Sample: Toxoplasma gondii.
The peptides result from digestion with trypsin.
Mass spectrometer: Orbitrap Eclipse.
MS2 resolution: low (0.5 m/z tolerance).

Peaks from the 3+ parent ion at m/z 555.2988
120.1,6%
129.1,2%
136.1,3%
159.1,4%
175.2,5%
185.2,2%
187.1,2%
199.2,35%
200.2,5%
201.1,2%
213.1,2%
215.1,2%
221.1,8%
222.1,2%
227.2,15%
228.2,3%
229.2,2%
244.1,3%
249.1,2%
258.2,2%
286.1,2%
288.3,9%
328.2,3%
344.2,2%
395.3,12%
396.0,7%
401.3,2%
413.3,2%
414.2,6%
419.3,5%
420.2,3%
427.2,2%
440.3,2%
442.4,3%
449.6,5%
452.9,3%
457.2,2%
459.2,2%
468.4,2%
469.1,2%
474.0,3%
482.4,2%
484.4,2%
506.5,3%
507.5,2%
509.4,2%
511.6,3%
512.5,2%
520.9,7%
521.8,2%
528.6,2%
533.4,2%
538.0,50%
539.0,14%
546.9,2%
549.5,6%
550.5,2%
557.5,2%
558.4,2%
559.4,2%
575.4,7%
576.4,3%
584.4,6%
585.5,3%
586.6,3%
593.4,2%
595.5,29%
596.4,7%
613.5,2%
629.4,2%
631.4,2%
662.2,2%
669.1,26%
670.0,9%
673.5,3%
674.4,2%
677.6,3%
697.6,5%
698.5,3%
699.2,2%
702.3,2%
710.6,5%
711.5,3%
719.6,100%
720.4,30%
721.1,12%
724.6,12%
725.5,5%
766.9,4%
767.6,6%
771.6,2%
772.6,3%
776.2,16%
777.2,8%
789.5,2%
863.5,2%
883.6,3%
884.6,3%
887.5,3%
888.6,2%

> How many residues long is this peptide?
Residues: 14.

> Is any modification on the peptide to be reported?
No.

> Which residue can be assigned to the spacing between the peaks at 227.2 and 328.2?
Gap 101.0: threonine (T), residue mass 101.0.

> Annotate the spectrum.
120.1 immonium F, 175.2 y(1), 199.2 a(2), 227.2 b(2), 288.3 y(4) 2+, 328.2 b(3), 395.3 y(6) 2+, 419.3 y(3), 538.0 y(9) 2+, 575.4 y(4), 576.4 y(4) M+1, 595.5 y(10) 2+, 669.1 y(11) 2+, 719.6 y(12) 2+, 776.2 y(13) 2+

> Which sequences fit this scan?
1. LLTFDGLDVDRPFR (confidence 99%)

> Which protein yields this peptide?
ThiF family protein (TGME49_212100, S8ETX6), residues 515 to 528.

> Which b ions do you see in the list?
b2 and b3.